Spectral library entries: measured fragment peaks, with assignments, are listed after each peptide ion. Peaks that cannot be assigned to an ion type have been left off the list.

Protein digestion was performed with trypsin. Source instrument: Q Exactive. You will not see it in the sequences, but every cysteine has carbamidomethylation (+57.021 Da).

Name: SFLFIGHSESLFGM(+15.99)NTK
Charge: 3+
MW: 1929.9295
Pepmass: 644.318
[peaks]
102.054 ... 8% = imm E
110.072 ... 21% = imm H
120.081 ... 63% = imm F
129.103 ... 14% = y1-H2O
130.086 ... 4% = y1-NH3
143.118 ... 11% = internal-IG-CO
147.113 ... 12% = y1
167.093 ... 4% = internal-GH-CO
171.113 ... 3% = internal-IG
195.088 ... 12% = internal-GH
207.113 ... 100% = a2
216.099 ... 16% = internal-NT
225.098 ... 4% = internal-HS
233.166 ... 19% = internal-FL-CO
235.108 ... 32% = b2
261.160 ... 11% = internal-FL
308.171 ... 2% = internal-IGH
348.192 ... 9% = b3
362.203 ... 3% = y3
566.261 ... 11% = y5
649.330 ... 8% = y6-CH4SO
713.325 ... 11% = y6
1065.518 ... 5% = y10-CH4SO
1129.520 ... 5% = y10
//
Assignment confidence: very strong, 99%

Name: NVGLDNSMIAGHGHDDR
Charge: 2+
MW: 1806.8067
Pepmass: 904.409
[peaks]
175.120 ... 17% = y1
186.123 ... 75% = a2
214.117 ... 90% = b2
290.144 ... 70% = y2
599.249 ... 25% = y5
736.315 ... 24% = y6
864.365 ... 100% = y8
977.445 ... 28% = y9
//
Assignment confidence: strong, 90%